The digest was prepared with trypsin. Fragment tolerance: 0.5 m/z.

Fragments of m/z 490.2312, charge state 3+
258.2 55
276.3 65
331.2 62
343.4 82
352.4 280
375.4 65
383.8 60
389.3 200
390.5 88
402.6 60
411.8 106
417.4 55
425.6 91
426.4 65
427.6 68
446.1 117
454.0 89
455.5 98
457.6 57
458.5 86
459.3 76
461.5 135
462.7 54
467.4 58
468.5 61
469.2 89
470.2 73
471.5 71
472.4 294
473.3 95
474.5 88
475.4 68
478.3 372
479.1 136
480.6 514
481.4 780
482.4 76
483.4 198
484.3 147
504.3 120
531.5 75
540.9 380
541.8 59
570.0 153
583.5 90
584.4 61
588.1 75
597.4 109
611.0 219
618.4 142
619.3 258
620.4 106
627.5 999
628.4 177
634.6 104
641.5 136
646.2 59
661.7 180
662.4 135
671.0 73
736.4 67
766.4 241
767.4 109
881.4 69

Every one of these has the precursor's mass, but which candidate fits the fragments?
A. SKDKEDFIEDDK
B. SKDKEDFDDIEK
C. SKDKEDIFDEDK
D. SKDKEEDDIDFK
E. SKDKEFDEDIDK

The answer is SKDKEDFDDIEK, option B.

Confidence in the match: near certain, 99%
Peaks accounted for:
258.2  y2-H2O
276.3  y2
331.2  b3
343.4  b6-H2O^2+
352.4  b6^2+
383.8  y6^2+
389.3  y3
425.6  b7^2+
461.5  y11^3+
483.4  b8^2+
504.3  y4
540.9  b9^2+
570.0  y9^2+
597.4  b10^2+
619.3  y5
620.4  y5 13C
627.5  y10^2+
661.7  b11^2+
766.4  y6
767.4  y6 13C
881.4  y7